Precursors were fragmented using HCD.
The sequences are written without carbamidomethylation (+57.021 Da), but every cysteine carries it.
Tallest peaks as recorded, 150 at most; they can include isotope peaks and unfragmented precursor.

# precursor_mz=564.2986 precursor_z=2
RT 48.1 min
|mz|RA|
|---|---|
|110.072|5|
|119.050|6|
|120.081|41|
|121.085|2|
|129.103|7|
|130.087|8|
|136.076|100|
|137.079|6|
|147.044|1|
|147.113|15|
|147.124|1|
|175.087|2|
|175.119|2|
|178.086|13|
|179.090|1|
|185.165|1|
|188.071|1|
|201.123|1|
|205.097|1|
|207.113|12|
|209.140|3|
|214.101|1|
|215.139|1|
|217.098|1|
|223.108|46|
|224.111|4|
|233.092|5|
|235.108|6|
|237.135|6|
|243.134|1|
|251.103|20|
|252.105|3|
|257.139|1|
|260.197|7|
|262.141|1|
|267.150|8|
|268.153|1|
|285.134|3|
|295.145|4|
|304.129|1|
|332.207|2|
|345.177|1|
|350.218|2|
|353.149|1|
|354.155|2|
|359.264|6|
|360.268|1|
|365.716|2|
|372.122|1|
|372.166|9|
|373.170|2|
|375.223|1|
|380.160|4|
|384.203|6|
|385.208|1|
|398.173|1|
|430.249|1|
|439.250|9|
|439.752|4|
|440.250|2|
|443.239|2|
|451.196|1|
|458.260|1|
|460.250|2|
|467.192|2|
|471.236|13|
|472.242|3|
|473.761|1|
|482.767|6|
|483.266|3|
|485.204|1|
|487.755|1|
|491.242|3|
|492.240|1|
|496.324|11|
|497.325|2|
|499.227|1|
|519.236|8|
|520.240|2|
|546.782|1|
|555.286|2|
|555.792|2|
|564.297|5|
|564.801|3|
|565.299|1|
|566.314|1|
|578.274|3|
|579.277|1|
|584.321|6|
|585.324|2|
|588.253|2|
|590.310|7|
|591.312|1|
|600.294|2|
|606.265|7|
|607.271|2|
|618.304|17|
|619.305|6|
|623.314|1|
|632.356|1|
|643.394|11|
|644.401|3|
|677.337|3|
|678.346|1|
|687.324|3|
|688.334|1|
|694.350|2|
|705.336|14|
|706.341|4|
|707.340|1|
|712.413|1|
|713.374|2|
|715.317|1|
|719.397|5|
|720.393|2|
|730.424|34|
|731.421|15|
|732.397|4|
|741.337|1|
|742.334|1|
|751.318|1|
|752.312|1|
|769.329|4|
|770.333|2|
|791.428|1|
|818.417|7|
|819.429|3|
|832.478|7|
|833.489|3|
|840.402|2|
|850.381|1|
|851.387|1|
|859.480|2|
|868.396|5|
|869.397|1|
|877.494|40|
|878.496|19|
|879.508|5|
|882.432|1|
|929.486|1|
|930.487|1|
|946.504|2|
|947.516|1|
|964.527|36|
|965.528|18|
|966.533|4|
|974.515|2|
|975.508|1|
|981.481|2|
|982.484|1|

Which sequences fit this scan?
YSFSFHVIK
Match probability: 99%
Other candidates: nothing close

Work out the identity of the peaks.
110.07 -> imm(H), 120.08 -> imm(F), 121.09 -> imm(F) iso1, 129.10 -> y1-H2O, 130.09 -> y1-NH3, 136.08 -> imm(Y), 137.08 -> imm(Y) iso1, 147.11 -> y1, 207.11 -> internal SF-CO, 209.14 -> internal HV-CO, 217.10 -> internal SF-H2O, 223.11 -> a2, 224.11 -> a2 iso1, 233.09 -> b2-H2O, 235.11 -> internal SF, 237.14 -> internal HV, 251.10 -> b2, 252.11 -> b2 iso1, 257.14 -> internal FH-CO, 260.20 -> y2, 285.13 -> internal FH, 350.22 -> internal HVI, 354.16 -> internal SFH-H2O, 359.26 -> y3, 360.27 -> y3 iso1, 365.72 -> y6 2+, 372.17 -> internal SFH, 373.17 -> internal SFH iso1, 380.16 -> b3-H2O, 384.20 -> internal FHV, 385.21 -> internal FHV iso1, 398.17 -> b3, 430.25 -> y7-H2O 2+, 439.25 -> y7 2+, 439.75 -> y7 2+ iso1, 440.25 -> y7 2+ iso2, 467.19 -> b4-H2O, 471.24 -> internal SFHV, 472.24 -> internal SFHV iso1, 473.76 -> y8-H2O 2+, 482.77 -> y8 2+, 483.27 -> y8 2+ iso1, 485.20 -> b4, 491.24 -> b8 2+, 496.32 -> y4, 497.33 -> y4 iso1, 519.24 -> internal FSFH, 520.24 -> internal FSFH iso1, 564.30 -> precursor 2+, 564.80 -> precursor 2+ iso1, 565.30 -> precursor 2+ iso2, 643.39 -> y5, 644.40 -> y5 iso1, 712.41 -> y6-H2O, 730.42 -> y6, 731.42 -> y6 iso1, 741.34 -> a6, 742.33 -> a6 iso1, 751.32 -> b6-H2O, 769.33 -> b6, 770.33 -> b6 iso1, 840.40 -> a7, 850.38 -> b7-H2O, 851.39 -> b7-H2O iso1, 859.48 -> y7-H2O, 868.40 -> b7, 869.40 -> b7 iso1, 877.49 -> y7, 878.50 -> y7 iso1, 964.53 -> y8, 965.53 -> y8 iso1, 966.53 -> y8 iso2, 981.48 -> b8, 982.48 -> b8 iso1